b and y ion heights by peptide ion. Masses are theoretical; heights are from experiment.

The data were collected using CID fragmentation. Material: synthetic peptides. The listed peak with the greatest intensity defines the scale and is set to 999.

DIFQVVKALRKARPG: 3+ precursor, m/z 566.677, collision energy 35
165.100	3	y3(2+)
173.092	12	y2
229.118	52	b2
264.666	1	y5(2+)
329.193	7	y3
342.717	14	y6(2+)
376.187	27	b3
399.259	31	y7(2+)
400.230	10	y4
415.742	7	b7(2+)
434.777	99	y8(2+)
451.261	8	b8(2+)
498.825	108	y9(2+)
504.245	32	b4
507.803	23	b9(2+)
528.325	227	y5
548.359	414	y10(2+)
585.853	19	b10(2+)
597.893	538	y11(2+)
603.314	37	b5
649.901	21	b11(2+)
661.923	514	y12(2+)
684.426	9	y6
685.419	10	b12(2+)
702.382	20	b6
735.457	999	y13(2+)
763.470	25	b13(2+)
797.510	19	y7
811.996	12	b14(2+)
830.477	10	b7
868.548	2	y8
901.514	6	b8
996.643	1	y9
1014.598	3	b9
1298.794	1	b11

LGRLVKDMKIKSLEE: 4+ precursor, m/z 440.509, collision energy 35
148.060	84	y1
164.111	1	b3(2+)
171.113	2	b2
220.653	1	b4(2+)
223.159	1	b6(3+)
261.501	6	b7(3+)
270.187	5	b5(2+)
277.103	7	y2
303.161	2	y5(2+)
305.181	1	b8(3+)
326.516	7	y8(3+)
327.214	28	b3
334.234	36	b6(2+)
359.703	40	y6(2+)
364.858	5	y9(3+)
385.574	36	b10(3+)
390.187	2	y3
391.748	999	b7(2+)
407.557	8	y10(3+)
423.750	22	y7(2+)
428.272	16	b11(3+)
440.298	1	b4
440.579	1	y11(3+)
457.268	36	b8(2+)
457.283	36	b12(3+)
477.219	7	y4
478.274	6	y12(3+)
494.978	222	b13(3+)
521.315	125	b9(2+)
530.308	10	y13(3+)
546.784	16	y9(2+)
549.315	80	y14(3+)
577.858	24	b10(2+)
605.314	27	y5
610.831	17	y10(2+)
641.905	15	b11(2+)
660.366	7	y11(2+)
667.461	16	b6
685.421	9	b12(2+)
718.398	50	y6
741.963	6	b13(2+)
782.488	11	b7
806.484	1	b14(2+)
846.493	5	y7
913.529	3	b8
977.534	1	y8
1041.624	1	b9
1154.708	1	b10

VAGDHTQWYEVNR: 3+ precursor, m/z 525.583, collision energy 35
171.113	67	b2
175.119	8	y1
194.619	1	y3(2+)
228.134	3	b3
259.140	10	y4(2+)
289.162	55	y2
291.138	2	b6(2+)
343.161	5	b4
355.167	35	b7(2+)
388.230	258	y3
433.711	68	y6(2+)
448.206	225	b8(2+)
480.220	104	b5
497.741	14	y7(2+)
517.273	531	y4
529.738	64	b9(2+)
548.265	18	y8(2+)
581.268	14	b6
594.259	238	b10(2+)
674.307	43	y10(2+)
680.336	324	y5
700.815	10	b12(2+)
709.326	128	b7
738.337	999	y12(2+)
866.416	78	y6
895.406	141	b8
994.474	6	y7
1058.469	26	b9
1095.522	5	y8
1187.512	8	b10
1232.581	1	y9
1286.580	1	b11

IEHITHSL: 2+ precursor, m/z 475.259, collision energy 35
219.134	121	y2
243.134	109	b2
247.142	1	b4(2+)
297.666	51	b5(2+)
354.195	999	y6(2+)
356.193	48	y3
366.195	107	b6(2+)
380.193	194	b3
409.711	508	b7(2+)
418.717	346	y7(2+)
457.241	349	y4
493.277	78	b4
570.325	174	y5
594.325	39	b5
707.383	288	y6
731.383	114	b6
818.416	18	b7
836.426	36	y7

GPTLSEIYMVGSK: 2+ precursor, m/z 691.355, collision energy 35
234.145	18	y2
256.129	93	b3
291.166	233	y3
369.213	137	b4
390.235	200	y4
456.245	80	b5
507.252	25	y9(2+)
521.275	225	y5
585.288	217	b6
614.318	48	y11(2+)
662.844	222	y12(2+)
684.339	469	y6
698.372	33	b7
797.423	367	y7
861.435	146	b8
926.465	628	y8
992.476	150	b9
1013.497	999	y9
1091.544	321	b10
1126.581	238	y10
1148.566	62	b11
1227.629	137	y11
1235.598	74	b12

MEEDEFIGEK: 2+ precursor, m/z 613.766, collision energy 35
261.090	306	b2
276.155	15	y2
297.168	3	y5(2+)
333.177	231	y3
390.133	89	b3
419.203	3	y7(2+)
446.261	101	y4
483.724	4	y8(2+)
505.160	80	b4
548.246	22	y9(2+)
593.329	137	y5
634.202	46	b5
722.372	115	y6
781.271	51	b6
837.399	290	y7
894.355	107	b7
951.376	10	b8
966.441	999	y8
1080.419	55	b9
1095.484	210	y9

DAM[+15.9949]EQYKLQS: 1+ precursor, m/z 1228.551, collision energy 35
347.193	3	y3
463.149	24	b4
475.287	112	y4
591.208	100	b5
638.351	131	y5
754.271	401	b6
766.409	56	y6
882.366	93	b7
895.452	32	y7
995.450	845	b8
1042.487	97	y8
1113.525	297	y9
1123.509	999	b9

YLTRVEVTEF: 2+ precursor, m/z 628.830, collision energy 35
277.155	292	b2
295.129	98	y2
317.190	9	b5(2+)
378.202	47	b3
381.711	2	b6(2+)
396.177	328	y3
431.245	24	b7(2+)
440.232	1	y7(2+)
481.769	69	b8(2+)
490.756	11	y8(2+)
495.245	162	y4
534.303	101	b4
546.290	997	b9(2+)
624.288	1	y5
633.372	40	b5
723.356	24	y6
762.414	361	b6
861.483	999	b7
879.457	20	y7
962.531	458	b8
980.505	152	y8
1091.573	360	b9
1093.589	8	y9

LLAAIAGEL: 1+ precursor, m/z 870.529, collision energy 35
298.213	24	b3
318.166	4	y3
369.250	113	b4
389.203	17	y4
482.334	167	b5
502.287	77	y5
553.371	254	b6
573.324	52	y6
610.392	136	b7
644.361	58	y7
739.435	999	b8
757.445	15	y8